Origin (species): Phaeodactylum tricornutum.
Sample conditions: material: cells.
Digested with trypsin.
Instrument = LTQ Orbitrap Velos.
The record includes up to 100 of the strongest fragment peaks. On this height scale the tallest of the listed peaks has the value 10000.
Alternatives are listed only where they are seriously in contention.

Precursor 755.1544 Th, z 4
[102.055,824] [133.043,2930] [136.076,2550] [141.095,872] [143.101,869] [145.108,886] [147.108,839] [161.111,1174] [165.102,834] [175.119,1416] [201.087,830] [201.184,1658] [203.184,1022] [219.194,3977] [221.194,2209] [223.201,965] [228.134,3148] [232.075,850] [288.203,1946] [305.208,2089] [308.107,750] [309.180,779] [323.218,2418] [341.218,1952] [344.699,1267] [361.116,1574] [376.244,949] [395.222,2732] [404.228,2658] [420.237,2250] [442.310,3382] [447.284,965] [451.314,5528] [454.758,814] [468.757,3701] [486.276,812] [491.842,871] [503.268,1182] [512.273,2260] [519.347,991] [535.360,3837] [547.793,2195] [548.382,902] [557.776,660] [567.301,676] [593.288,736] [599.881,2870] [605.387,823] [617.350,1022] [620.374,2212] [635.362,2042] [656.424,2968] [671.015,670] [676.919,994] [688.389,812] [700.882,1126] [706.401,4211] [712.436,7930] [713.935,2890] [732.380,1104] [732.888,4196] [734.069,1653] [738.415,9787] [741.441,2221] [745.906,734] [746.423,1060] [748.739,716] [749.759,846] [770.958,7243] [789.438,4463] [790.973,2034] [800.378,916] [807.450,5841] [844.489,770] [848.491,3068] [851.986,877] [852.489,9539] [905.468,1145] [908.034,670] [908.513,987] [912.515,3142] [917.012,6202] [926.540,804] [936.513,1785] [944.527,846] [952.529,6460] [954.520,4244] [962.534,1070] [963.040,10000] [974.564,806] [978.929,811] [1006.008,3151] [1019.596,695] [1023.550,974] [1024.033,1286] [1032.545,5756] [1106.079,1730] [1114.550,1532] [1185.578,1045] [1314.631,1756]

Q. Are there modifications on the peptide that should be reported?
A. Yes. Mods: an iTRAQ 8-plex tag on the N-terminus, carbamidomethylation on C8, deamidation on N13, an iTRAQ 8-plex tag on K18 and an iTRAQ 8-plex tag on K19.

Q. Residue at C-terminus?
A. Lysine [K].

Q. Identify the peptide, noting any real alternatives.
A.
1. [iTRAQ8plex]-AATSATFC[Carbamidomethyl]AEYNN[Deamidated]LESVK[iTRAQ8plex]K[iTRAQ8plex] (probable, 95%)

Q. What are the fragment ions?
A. 852.489 [y9 2+], 770.958 [y8 2+], 952.529 [y11 2+], 917.012 [y10 2+], 807.450 [b6], 1032.545 [y12 2+], 451.314 [y1], 789.438 [b6-H2O], 954.520 [b7], 706.401 [b5], 535.360 [y4 2+], 442.310 [y2 2+], 656.424 [y6 2+], 133.043 [Imm-C(cam)], 713.935 [y7 2+], 599.881 [y5 2+], 136.076 [Imm-Y], 635.362 [b4], 936.513 [b7-H2O], 1314.631 [b10], 1106.079 [y13 2+], 361.116 [int C[Carbamidomethyl]AE], 1114.550 [b8], 1024.033 [y12-NH3 2+], 1185.578 [b9], 617.350 [b4-H2O], 1023.550 [y12-H2O 2+], 447.284 [b2], 376.244 [b1], 491.842 [y3 2+], 232.075 [int C[Carbamidomethyl]A], 201.087 [int AE], 102.055 [Imm-E], 688.389 [b5-H2O], 308.107 [int FC[Carbamidomethyl]]

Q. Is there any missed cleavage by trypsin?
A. Cleavage did not occur after K18; the total is 1.

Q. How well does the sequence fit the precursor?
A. Since the calculated m/z is 755.1559, the error works out to -1.9 ppm.

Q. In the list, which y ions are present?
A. y1, y2, y3, y4, y5, y6, y7, y8, y9, y10, y11, y12 and y13.

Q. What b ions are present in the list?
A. b1, b2, b4, b5, b6, b7, b8, b9 and b10.